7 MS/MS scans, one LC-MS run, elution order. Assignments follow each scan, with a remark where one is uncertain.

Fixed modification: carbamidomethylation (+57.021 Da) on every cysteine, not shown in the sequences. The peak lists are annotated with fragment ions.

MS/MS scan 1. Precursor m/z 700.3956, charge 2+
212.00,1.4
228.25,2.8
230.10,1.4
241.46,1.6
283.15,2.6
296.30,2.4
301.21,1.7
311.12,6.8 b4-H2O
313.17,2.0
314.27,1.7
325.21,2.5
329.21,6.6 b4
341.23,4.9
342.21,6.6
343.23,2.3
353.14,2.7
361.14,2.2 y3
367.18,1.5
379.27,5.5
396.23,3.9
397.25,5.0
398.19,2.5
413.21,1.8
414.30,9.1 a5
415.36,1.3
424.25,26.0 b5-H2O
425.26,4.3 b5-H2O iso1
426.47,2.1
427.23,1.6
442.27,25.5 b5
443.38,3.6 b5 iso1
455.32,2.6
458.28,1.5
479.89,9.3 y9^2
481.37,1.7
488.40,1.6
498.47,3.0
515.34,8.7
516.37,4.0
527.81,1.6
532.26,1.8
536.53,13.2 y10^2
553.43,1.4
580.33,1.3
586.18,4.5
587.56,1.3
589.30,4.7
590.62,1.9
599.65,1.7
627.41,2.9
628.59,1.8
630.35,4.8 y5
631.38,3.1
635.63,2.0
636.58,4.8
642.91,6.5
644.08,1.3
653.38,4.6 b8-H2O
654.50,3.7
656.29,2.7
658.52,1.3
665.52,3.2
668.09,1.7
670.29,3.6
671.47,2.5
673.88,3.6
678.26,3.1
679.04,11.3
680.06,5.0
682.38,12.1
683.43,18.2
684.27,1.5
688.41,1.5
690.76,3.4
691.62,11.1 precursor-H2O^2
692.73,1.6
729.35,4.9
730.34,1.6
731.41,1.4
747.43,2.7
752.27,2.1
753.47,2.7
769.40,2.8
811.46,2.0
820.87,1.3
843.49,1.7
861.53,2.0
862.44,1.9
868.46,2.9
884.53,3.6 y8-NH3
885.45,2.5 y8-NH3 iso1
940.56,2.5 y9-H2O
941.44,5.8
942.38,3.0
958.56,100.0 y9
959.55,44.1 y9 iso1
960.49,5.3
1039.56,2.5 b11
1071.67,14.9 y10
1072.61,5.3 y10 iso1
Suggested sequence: AGVTLGDGVRLDAR, favoured

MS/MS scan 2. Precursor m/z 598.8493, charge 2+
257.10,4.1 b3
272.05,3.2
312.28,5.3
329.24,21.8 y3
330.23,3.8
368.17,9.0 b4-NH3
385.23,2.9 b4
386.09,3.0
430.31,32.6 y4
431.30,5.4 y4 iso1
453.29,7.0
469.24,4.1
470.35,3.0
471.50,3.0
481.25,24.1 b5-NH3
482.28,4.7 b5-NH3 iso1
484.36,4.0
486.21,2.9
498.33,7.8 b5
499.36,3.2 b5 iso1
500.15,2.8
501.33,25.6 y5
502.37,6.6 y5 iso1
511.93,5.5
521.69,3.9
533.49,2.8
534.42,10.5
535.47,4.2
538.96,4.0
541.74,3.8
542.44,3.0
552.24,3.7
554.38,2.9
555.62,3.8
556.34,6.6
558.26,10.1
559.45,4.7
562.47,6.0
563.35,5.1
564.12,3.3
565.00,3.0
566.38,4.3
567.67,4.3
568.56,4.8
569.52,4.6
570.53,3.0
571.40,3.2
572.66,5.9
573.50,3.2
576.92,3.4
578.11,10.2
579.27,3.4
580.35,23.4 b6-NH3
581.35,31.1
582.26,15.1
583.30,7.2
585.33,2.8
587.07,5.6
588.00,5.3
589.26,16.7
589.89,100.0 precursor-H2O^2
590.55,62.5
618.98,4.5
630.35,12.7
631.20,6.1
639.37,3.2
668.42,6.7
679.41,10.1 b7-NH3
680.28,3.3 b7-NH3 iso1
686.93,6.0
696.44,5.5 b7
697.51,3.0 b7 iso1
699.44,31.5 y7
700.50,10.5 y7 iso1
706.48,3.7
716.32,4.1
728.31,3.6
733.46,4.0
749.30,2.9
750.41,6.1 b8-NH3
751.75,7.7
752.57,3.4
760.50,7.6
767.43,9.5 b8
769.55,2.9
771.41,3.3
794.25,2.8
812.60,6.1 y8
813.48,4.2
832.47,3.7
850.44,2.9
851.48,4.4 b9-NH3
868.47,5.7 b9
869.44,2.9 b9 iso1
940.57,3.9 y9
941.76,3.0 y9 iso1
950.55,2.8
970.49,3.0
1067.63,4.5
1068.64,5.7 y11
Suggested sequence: QGAQIVVATPGR, probable
Calculated mass: 1195.6673 Da; Mass error: +14.0 ppm; Explained intensity: 47%; Cleavages seen: 7 of 11

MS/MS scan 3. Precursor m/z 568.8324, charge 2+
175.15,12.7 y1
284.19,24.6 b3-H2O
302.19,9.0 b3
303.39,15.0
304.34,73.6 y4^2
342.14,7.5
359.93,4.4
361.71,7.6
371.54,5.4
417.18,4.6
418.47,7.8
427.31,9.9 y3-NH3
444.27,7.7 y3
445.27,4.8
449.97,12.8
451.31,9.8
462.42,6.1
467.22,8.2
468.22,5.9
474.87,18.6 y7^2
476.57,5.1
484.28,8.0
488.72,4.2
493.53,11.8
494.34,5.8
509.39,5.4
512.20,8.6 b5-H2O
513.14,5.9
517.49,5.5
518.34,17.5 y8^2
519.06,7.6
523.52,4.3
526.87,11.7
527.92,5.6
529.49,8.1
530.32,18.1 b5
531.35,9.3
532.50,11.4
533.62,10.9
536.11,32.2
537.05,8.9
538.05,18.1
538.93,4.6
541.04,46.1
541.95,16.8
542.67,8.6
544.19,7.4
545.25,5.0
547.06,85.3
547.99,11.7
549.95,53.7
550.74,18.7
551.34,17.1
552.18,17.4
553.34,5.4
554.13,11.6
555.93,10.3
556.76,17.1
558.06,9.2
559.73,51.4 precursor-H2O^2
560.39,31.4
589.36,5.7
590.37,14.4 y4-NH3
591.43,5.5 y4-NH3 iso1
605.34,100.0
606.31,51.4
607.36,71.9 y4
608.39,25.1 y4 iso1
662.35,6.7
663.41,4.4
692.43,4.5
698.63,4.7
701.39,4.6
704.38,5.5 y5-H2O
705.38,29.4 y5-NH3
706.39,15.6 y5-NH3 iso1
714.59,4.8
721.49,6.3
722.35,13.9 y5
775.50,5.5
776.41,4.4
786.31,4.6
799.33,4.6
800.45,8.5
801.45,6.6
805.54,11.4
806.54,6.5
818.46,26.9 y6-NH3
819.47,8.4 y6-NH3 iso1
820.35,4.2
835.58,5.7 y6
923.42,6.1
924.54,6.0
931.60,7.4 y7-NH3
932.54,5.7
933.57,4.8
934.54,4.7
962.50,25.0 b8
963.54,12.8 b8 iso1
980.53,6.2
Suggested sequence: TSLLDYIRR, secure
Calculated mass: 1135.6350 Da; Mass error: +13.4 ppm; Explained intensity: 36%; Cleavages seen: 7 of 8

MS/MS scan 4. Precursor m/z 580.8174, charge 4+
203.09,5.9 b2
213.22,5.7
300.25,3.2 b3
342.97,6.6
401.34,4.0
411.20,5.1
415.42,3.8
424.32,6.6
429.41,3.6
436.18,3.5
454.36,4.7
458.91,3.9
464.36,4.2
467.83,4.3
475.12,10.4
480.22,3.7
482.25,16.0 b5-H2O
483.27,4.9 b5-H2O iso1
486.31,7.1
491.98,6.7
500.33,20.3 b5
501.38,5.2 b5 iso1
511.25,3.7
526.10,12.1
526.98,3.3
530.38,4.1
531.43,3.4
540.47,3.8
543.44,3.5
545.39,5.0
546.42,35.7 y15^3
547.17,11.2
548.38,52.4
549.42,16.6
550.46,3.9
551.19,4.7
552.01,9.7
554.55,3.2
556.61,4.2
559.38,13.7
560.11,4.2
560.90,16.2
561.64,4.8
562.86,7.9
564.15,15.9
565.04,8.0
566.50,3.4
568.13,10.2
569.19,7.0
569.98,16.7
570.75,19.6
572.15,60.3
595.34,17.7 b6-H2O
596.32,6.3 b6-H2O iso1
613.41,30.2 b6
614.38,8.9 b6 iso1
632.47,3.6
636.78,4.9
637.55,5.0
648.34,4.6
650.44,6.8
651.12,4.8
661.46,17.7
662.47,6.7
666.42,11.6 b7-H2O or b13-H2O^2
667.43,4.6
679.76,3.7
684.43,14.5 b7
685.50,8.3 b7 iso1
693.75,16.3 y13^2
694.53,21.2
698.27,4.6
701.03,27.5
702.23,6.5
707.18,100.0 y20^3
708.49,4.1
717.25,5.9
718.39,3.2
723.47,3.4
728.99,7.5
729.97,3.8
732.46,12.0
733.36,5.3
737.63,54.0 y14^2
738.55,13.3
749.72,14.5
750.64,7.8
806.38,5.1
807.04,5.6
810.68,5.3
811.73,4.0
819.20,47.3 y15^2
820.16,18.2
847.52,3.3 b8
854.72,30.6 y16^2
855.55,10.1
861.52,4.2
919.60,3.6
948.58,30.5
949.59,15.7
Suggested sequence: TTPSIIAYSNDGEILVGQSAKR, secure
Calculated mass: 2319.2070 Da; Mass error: +14.4 ppm; Explained intensity: 38%; Cleavages seen: 7 of 21

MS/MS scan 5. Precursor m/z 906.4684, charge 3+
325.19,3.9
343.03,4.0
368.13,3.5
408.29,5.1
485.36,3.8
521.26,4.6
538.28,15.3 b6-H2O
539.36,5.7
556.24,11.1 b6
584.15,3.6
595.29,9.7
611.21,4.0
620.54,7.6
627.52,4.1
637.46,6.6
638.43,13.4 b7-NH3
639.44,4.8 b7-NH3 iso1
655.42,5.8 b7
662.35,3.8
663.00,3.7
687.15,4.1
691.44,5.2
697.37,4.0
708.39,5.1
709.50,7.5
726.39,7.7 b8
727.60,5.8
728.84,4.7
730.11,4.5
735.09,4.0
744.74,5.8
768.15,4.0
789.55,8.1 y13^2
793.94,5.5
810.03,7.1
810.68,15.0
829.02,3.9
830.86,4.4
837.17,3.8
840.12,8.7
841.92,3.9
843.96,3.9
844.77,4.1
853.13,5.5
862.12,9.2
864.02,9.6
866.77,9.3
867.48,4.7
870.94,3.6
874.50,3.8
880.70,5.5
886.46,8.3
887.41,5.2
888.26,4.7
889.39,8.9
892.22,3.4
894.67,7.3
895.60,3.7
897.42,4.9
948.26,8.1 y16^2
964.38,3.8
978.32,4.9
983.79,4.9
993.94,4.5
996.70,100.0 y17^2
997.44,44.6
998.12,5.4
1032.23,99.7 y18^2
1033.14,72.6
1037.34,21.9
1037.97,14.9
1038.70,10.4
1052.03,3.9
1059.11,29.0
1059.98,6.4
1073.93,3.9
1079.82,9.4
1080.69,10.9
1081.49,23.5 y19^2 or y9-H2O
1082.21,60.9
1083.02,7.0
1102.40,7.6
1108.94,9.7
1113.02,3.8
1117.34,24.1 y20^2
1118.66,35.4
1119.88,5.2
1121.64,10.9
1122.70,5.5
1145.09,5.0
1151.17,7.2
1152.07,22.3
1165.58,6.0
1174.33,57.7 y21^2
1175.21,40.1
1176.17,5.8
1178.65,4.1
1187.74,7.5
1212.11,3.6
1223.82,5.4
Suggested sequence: GITVNAVAPGFIDTDM(+15.99)TRELPEAQR, probable
Calculated mass: 2716.3490 Da; Mass error: +12.6 ppm; Explained intensity: 32%; Cleavages seen: 7 of 24

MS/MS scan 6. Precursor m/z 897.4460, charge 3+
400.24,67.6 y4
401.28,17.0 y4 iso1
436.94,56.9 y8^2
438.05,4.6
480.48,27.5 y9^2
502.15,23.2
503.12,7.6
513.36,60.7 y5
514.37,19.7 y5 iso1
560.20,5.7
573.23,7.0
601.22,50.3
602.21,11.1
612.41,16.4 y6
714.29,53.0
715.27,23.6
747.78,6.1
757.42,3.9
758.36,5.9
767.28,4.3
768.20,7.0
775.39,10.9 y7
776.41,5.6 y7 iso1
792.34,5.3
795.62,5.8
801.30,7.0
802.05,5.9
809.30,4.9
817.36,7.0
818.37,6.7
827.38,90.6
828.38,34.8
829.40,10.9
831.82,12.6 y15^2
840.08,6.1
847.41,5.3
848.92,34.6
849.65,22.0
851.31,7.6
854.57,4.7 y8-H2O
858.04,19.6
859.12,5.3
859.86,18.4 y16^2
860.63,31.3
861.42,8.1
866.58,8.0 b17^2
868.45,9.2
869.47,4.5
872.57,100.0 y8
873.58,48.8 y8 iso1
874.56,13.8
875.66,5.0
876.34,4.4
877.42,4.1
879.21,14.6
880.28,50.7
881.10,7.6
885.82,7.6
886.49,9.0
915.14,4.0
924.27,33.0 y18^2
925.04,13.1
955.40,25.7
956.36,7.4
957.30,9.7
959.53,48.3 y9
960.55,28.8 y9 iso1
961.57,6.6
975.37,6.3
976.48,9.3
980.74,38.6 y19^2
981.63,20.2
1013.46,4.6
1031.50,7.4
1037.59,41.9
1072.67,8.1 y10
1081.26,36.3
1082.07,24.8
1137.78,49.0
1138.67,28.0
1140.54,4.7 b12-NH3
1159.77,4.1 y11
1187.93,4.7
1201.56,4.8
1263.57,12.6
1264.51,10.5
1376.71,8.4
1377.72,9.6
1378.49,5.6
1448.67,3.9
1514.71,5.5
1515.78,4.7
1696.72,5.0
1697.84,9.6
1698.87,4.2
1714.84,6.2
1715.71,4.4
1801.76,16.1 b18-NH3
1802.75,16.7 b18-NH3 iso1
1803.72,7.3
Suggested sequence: CGDADVIIAGGQENMSLSPYVLPGAR, secure
Calculated mass: 2689.2840 Da; Mass error: +12.0 ppm; Explained intensity: 39%; Cleavages seen: 12 of 25

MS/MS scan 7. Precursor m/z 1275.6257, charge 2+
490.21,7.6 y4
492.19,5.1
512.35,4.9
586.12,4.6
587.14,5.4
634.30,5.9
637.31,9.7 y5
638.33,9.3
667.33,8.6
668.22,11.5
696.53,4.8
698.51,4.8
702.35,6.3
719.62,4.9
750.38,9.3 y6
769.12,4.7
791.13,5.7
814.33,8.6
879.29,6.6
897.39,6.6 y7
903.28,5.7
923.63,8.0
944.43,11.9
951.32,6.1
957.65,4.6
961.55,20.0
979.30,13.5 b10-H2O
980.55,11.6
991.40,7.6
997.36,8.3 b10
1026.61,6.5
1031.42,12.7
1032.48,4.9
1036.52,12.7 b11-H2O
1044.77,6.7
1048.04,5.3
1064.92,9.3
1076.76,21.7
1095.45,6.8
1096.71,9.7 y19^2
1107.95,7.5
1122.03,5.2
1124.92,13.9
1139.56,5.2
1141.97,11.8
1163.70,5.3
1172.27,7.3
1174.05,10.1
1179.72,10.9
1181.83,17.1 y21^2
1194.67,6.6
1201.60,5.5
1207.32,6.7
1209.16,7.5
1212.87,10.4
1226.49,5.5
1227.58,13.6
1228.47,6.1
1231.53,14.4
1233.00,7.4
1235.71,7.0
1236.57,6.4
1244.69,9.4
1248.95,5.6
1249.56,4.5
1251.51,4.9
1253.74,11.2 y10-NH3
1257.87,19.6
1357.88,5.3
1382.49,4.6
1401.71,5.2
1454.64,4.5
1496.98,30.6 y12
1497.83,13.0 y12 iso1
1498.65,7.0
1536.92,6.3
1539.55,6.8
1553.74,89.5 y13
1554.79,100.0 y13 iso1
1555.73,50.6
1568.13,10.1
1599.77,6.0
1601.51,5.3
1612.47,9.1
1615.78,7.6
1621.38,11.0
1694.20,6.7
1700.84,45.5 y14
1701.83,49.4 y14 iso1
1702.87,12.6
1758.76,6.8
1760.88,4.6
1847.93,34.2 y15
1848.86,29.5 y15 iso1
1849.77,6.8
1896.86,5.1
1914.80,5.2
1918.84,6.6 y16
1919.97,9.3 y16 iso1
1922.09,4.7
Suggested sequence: STGIGDTAFFGPEPEFFIFDEVK, secure
Calculated mass: 2549.2002 Da; Mass error: +14.4 ppm; Explained intensity: 44%; Cleavages seen: 11 of 22

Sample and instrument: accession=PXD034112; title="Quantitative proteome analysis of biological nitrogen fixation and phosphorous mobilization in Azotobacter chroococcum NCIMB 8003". Label-free quantitative proteomics of the free-living diazotroph Azotobacter chroococcum grown under nitrogen-fixing (diazotrophic) and/or phosphorus-mobilizing conditions. Cells were sampled at matched growth and consumption rates to compare proteome changes between conditions. The dataset was later reanalysed to test how statistical methods affect functional enrichment. Experimental condition: organism: Azotobacter chroococcum; strain: NCIMB 8003; material: cells. Protease: trypsin. The fragmentation method was CID, and the measurements were made on Orbitrap Fusion. Fragment m/z values are accurate only to about 0.5.